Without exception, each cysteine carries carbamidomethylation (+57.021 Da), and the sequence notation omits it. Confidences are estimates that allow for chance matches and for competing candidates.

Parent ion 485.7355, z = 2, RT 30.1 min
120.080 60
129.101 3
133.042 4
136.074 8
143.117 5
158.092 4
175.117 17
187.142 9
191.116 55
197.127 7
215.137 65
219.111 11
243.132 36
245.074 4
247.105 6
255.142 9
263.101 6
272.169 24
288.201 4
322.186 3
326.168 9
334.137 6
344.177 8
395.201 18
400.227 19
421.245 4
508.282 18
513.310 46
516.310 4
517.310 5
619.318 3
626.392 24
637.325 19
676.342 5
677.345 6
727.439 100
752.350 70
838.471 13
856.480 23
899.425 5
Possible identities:
1) AFDELGYR - near certain
Elemental formula: C44H63N11O14
Error: +0.9 ppm
Explained intensity: 39%
Backbone bonds with an ion: 6 of 7
Marked peaks:
120.080 60 immonium F
129.101 3 n/a
133.042 4 n/a
136.074 8 immonium Y
143.117 5 n/a
158.092 4 y1-NH3+
175.117 17 y1+
187.142 9 n/a
191.116 55 a2+
197.127 7 n/a
215.137 65 n/a
219.111 11 b2+
243.132 36 n/a
245.074 4 n/a
247.105 6 n/a
255.142 9 n/a
263.101 6 n/a
272.169 24 n/a
288.201 4 n/a
322.186 3 n/a
326.168 9 n/a
334.137 6 b3+
344.177 8 n/a
395.201 18 y3+
400.227 19 n/a
421.245 4 n/a
508.282 18 y4+
513.310 46 n/a
516.310 4 n/a
517.310 5 n/a
619.318 3 y5-H2O+
626.392 24 n/a
637.325 19 y5+
676.342 5 n/a
677.345 6 n/a
727.439 100 n/a
752.350 70 y6+
838.471 13 n/a
856.480 23 n/a
899.425 5 y7+
Likely also present: LETLLQPR (2+), giving b2+ (243.132), y2+ (272.169), b3+ (344.177), y3+ (400.227), y4+ (513.310), y5+ (626.392), y6+ (727.439), y7+ (856.480)

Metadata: The protease used was trypsin. Acquisition details: instrument Orbitrap Exploris 480, fragmentation HCD.